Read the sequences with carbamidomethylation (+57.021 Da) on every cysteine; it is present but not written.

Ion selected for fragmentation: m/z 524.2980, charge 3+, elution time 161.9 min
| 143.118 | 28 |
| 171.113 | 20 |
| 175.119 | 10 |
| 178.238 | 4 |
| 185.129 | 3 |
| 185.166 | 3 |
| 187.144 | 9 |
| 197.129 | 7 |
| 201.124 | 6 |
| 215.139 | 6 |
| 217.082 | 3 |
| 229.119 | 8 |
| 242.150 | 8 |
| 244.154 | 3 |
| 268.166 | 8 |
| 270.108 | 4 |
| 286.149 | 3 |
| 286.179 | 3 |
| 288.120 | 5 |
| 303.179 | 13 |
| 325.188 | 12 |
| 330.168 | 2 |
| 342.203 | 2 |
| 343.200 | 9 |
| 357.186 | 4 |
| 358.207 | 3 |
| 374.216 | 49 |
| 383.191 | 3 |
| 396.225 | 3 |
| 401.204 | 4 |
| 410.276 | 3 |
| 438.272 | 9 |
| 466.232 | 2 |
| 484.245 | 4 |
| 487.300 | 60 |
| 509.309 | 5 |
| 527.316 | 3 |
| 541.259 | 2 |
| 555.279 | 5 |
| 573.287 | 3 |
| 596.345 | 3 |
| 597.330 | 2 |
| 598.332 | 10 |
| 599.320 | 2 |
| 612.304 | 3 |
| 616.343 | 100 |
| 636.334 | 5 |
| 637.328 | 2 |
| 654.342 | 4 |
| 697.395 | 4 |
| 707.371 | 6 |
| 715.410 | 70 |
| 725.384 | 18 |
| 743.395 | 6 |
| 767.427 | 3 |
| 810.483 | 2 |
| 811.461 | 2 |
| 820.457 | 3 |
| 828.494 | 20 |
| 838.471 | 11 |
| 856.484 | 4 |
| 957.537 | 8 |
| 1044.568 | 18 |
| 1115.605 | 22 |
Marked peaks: 175.119 (y1 +R); 303.179 (y2 +Q); 374.216 (y3 +A); 487.300 (y4 +L); 244.154 (y4 2+); 616.343 (y5 +E); 715.410 (y6 +V); 358.207 (y6 2+); 828.494 (y7 +I); 957.537 (y8 +E); 1044.568 (y9 +S); 1115.605 (y10 +A); 171.113 (b2 +GL); 242.150 (b3 +A); 343.200 (b4 +T); 527.316 (b6 +IA); 743.395 (b8 +SE); 856.484 (b9 +I); 286.149 (y2-NH3); 357.186 (y3-NH3); 598.332 (y5-H2O); 599.320 (y5-NH3); 697.395 (y6-H2O); 810.483 (y7-H2O); 811.461 (y7-NH3); 325.188 (b4-H2O); 438.272 (b5-H2O); 509.309 (b6-H2O); 596.345 (b7-H2O); 725.384 (b8-H2O); 838.471 (b9-H2O); 143.118 (a2); 185.129 (int LA); 187.144 (int TI-CO); 197.129 (int TI-H2O); 201.124 (int VE-CO); 215.139 (int TI); 217.082 (int SE); 229.119 (int VE); 268.166 (int LAT-H2O); 270.108 (int ASE-H2O); 286.179 (int LAT); 288.120 (int ASE); 330.168 (int SEI); 342.203 (int EIV); 401.204 (int IASE)
Best candidate: GLATIASEIVELAQR
Confidence in the match: 0.99
Chemical formula: C68H119N19O23
Intensity explained: 91%
From protein: Dihydrolipoyllysine-residue acetyltransferase component of pyruvate dehydrogenase complex, mitochondrial (dlat-1, Q19749)
Organism: Caenorhabditis elegans
Measured neutral mass: 1569.872 Da

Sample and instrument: Organism: Caenorhabditis elegans. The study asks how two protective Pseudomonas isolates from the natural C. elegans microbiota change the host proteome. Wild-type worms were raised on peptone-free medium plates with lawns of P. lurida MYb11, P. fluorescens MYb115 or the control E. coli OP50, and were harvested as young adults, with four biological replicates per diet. Recorded for this sample: material: whole body; genotype: wild type; treatment: Pseudomonas lurida MYb11; time: 12 h post L4 (young adult); medium: peptone-free medium plates. Digested with trypsin. The peptide ions were fragmented by HCD; the mass spectrometer was Orbitrap Fusion Lumos.